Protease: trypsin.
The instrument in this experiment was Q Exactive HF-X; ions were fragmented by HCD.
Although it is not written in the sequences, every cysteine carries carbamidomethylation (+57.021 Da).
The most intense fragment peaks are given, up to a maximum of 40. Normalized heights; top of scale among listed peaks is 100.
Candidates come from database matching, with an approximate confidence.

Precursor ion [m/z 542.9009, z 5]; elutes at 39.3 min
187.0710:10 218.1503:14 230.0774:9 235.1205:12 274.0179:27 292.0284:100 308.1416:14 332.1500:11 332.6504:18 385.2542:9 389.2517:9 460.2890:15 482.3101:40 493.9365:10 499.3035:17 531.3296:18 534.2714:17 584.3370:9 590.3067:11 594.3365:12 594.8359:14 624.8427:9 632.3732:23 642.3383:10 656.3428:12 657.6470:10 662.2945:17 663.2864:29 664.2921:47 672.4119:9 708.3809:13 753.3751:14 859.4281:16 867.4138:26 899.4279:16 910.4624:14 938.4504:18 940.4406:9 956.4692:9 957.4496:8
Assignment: SKPHVNVGTIGHVDHGKTTLTAALTR
Confidence: 0.60
Not ruled out: something unlisted - 0.40
Neutral mass: 2709.468 Da
Ion assignments:
187.0710 10 none
218.1503 14 none
230.0774 9 none
235.1205 12 none
274.0179 27 none
292.0284 100 none
308.1416 14 none
332.1500 11 none
332.6504 18 none
385.2542 9 none
389.2517 9 y3
460.2890 15 y4
482.3101 40 none
493.9365 10 none
499.3035 17 none
531.3296 18 y5
534.2714 17 none
584.3370 9 none
590.3067 11 none
594.3365 12 none
594.8359 14 none
624.8427 9 none
632.3732 23 y6
642.3383 10 none
656.3428 12 none
657.6470 10 none
662.2945 17 none
663.2864 29 none
664.2921 47 none
672.4119 9 none
708.3809 13 none
753.3751 14 none
859.4281 16 none
867.4138 26 none
899.4279 16 none
910.4624 14 none
938.4504 18 none
940.4406 9 none
956.4692 9 none
957.4496 8 none